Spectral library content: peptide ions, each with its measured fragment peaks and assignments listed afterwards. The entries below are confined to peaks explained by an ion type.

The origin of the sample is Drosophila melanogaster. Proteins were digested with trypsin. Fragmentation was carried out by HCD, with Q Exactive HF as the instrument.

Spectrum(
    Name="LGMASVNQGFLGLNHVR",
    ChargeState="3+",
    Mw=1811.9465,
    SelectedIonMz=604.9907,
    peak_list=[(1254.671,28,"y11"),(1140.626,17,"y10"),(1123.604,10,"y10-NH3"),(1012.569,71,"y9"),(955.549,23,"y8"),(808.479,60,"y7"),(695.395,99,"y6"),(678.372,9,"y6-NH3"),(638.373,16,"y5"),(627.840,14,"y11^2"),(562.308,12,"y10-NH3^2"),(525.289,30,"y4"),(411.248,16,"y3"),(348.201,9,"y6^2"),(302.153,19,"b3"),(300.130,10,"internal NQG"),(274.187,15,"y2"),(260.105,9,"internal GMA"),(243.109,22,"internal NQ"),(189.069,15,"internal GM"),(187.108,10,"internal SV"),(175.119,34,"y1"),(171.113,27,"b2"),(159.113,21,"internal SV-CO"),(143.118,15,"a2"),(120.081,60,"F immonium"),(110.072,23,"H immonium"),(104.053,100,"M immonium"),(101.071,13,"Q immonium")]
)
Confidence in the match: 0.99

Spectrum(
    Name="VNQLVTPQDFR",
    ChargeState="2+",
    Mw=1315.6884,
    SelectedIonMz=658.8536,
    peak_list=[(975.529,44,"y8"),(862.442,100,"y7"),(763.374,75,"y6"),(662.326,71,"y5"),(455.263,16,"b4"),(356.193,20,"internal NQL"),(342.178,54,"b3"),(325.152,17,"b3-NH3"),(322.188,91,"y2"),(243.109,35,"internal NQ"),(242.150,18,"internal QL"),(226.119,14,"internal PQ"),(214.154,14,"internal QL-CO"),(214.119,35,"b2"),(201.124,18,"internal VT"),(183.113,20,"internal VT-H2O"),(175.119,45,"y1"),(173.129,18,"internal VT-CO"),(120.081,88,"F immonium"),(101.071,67,"Q immonium")]
)
Confidence in the match: 0.99